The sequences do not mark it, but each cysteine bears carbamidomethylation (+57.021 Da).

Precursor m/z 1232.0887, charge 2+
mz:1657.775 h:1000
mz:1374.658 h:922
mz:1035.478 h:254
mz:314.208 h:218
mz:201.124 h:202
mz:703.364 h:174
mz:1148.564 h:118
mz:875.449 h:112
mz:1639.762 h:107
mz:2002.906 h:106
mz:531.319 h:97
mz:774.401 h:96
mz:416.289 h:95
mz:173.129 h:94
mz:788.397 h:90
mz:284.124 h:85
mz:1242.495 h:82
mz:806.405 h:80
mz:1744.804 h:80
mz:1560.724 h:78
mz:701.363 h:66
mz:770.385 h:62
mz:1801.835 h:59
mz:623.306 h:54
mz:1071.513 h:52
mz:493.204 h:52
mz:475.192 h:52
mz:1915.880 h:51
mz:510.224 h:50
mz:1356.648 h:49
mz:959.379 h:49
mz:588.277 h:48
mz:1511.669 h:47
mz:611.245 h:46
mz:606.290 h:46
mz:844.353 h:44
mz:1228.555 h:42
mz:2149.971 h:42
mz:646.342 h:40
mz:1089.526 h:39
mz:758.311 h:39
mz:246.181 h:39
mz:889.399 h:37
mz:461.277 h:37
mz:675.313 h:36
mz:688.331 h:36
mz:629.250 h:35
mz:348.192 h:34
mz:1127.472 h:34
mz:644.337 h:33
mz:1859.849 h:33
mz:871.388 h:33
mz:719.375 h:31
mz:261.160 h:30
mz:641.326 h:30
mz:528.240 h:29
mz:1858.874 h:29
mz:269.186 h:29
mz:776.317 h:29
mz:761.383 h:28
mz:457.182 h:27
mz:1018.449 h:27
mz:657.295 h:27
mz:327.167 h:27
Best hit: TVIFSGGGSPGEPEICTAGDDGLVK
Assignment confidence: confident
Mods: only the fixed ones; Precursor mass error: -0.3 ppm; Matched intensity: 81%; Cleavages seen: 18 of 24; Protein match: PRO11 (pro11, A0A8S8ZGG8); Position in protein: 434-458; Species: Sordaria macrospora; Precursor neutral mass: 2462.163 Da
Identified fragments:
  173.129 a2
  201.124 b2
  246.181 y2
  261.160 internal-IF
  284.124 internal-PGE
  314.208 b3
  348.192 internal-IFS
  416.289 y4
  461.277 b4
  510.224 internal-PGEPE
  531.319 y5
  623.306 internal-PGEPEI
  644.337 b7-H2O
  646.342 y6
  701.363 b8-H2O
  703.364 y7
  719.375 b8
  774.401 y8
  788.397 b9-H2O
  806.405 b9
  875.449 y9
  1018.449 y10-NH3
  1035.478 y10
  1071.513 b12-H2O
  1089.526 b12
  1148.564 y11
  1356.648 y13-H2O
  1374.658 y13
  1560.724 y15
  1639.762 y16-H2O
  1657.775 y16
  1744.804 y17
  1801.835 y18
  1915.880 y20
  2002.906 y21
  2149.971 y22

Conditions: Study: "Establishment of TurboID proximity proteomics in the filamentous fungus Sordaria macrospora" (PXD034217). The sample originates from Sordaria macrospora. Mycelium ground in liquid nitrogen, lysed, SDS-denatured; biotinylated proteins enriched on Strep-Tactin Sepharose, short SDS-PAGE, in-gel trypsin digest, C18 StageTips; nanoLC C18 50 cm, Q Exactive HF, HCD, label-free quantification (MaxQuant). Sample details: material: mycelium; medium: Sordaria Westergaard's medium with 50 nM biotin and 40 mg/L arginine; time: 4 days growth; treatment: biotin boost 10 µM, 30 min; extract: biotin affinity purification (Strep-Tactin). Proteins were proteolysed with trypsin. Recorded on Q Exactive HF. Fragments with a clear isotope pattern were recalculated as singly charged ions.